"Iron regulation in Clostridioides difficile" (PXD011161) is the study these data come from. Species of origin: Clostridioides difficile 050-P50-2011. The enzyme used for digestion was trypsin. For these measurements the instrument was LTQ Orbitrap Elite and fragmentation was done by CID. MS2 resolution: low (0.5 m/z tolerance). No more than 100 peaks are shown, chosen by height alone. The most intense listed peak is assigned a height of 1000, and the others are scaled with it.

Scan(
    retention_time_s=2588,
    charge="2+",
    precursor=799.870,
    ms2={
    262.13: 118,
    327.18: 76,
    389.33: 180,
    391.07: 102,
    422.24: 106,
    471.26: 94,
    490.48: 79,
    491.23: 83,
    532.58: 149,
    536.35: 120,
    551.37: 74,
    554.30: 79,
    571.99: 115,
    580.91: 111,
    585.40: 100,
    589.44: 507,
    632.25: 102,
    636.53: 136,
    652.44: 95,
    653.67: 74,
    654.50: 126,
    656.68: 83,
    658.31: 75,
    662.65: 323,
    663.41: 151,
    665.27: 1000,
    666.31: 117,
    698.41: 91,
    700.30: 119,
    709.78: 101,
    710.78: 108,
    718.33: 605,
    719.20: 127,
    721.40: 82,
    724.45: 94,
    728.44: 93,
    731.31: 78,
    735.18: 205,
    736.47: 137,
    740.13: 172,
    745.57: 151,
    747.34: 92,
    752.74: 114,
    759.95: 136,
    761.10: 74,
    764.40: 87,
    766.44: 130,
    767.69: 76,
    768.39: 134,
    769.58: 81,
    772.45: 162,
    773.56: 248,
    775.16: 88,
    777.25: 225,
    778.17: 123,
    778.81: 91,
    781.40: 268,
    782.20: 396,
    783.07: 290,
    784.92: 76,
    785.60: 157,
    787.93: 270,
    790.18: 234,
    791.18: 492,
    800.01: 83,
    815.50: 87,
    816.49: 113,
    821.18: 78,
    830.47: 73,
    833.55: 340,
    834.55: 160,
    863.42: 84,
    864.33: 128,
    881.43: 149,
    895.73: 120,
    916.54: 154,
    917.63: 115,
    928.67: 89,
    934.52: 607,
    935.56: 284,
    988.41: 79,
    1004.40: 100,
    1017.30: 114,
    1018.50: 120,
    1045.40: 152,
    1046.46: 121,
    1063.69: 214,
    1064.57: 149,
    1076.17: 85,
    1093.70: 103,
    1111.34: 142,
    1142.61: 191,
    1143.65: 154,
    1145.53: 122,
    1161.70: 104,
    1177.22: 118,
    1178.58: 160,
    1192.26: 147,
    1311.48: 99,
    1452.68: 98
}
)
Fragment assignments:
y3 +NKK 389.33
y5 +TV 589.44
y6 +E 718.33
y7 +D 833.55
y8 +T 934.52
y9 +E 1063.69
y9(2+) 532.58
y11(2+) +FN 662.65
b3 +(-17.03)-QYF 422.24
b4 +N 536.35
b5 +E 665.27
b6 +T 766.44
b7 +D 881.43
b12 1452.68
y7-H2O 815.50
y7-NH3 816.49
y8-H2O 916.54
b7-H2O 863.42
b7-NH3 864.33
parent-H2O(2+) 791.18
b5 13C 666.31
y6 13C 719.20
y7 13C 834.55
y8-H2O 13C 917.63
y8 13C 935.56
y9 13C 1064.57
Best match: (-17.03)-QYFNETDETVNKK
Conf.: 0.99
Bonds covered: 9 of 12
Precursor neutral mass: 1597.725 Da
Stretches of unproven order: Q1-Y2, T9-V10, N11-K12